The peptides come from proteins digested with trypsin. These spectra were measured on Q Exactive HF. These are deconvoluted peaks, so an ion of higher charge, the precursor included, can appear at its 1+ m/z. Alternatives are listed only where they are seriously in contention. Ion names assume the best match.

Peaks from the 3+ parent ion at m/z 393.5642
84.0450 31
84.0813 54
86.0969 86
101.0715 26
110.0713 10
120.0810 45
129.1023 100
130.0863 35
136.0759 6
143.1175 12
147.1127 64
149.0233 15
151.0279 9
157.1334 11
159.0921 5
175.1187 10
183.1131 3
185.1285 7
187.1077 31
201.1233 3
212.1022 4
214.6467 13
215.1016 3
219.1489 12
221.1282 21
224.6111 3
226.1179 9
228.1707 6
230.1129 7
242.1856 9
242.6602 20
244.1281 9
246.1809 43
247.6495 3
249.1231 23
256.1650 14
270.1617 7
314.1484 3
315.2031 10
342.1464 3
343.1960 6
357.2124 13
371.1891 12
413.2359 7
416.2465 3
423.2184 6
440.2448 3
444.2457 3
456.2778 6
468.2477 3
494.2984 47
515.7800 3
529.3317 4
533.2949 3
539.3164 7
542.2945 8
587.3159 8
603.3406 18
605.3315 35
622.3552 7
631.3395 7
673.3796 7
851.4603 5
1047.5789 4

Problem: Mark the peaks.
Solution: y1 147.1127, y2 246.1809, y4 494.2984, y4(2+) 247.6495, y5 622.3552, y9(2+) 533.2949, b2 242.1856, b3 357.2124, b4 456.2778, b6(2+) 343.1960, y1-H2O 129.1023, y1-NH3 130.0863, y2-H2O 228.1707, y5-NH3 605.3315, y9-H2O 1047.5789, b5-H2O 539.3164, b5-H2O(2+) 270.1617, int(VT-H2O) 183.1131, int(DV-CO) 187.1077, int(VT) 201.1233, int(TQ-H2O) 212.1022, int(DV) 215.1016, int(TF-CO) 221.1282, int(TQ) 230.1129, int(KD) 244.1281, int(TF) 249.1231, int(KDVT) 444.2457, imm. Q-NH3 84.0450, imm. K-NH3 84.0813, imm. L/I 86.0969, imm. Q 101.0715, imm. F 120.0810

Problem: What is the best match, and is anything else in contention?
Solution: LKDVTQTFVK - 0.99

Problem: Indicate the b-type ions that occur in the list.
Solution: b2, b3, b4 and b6.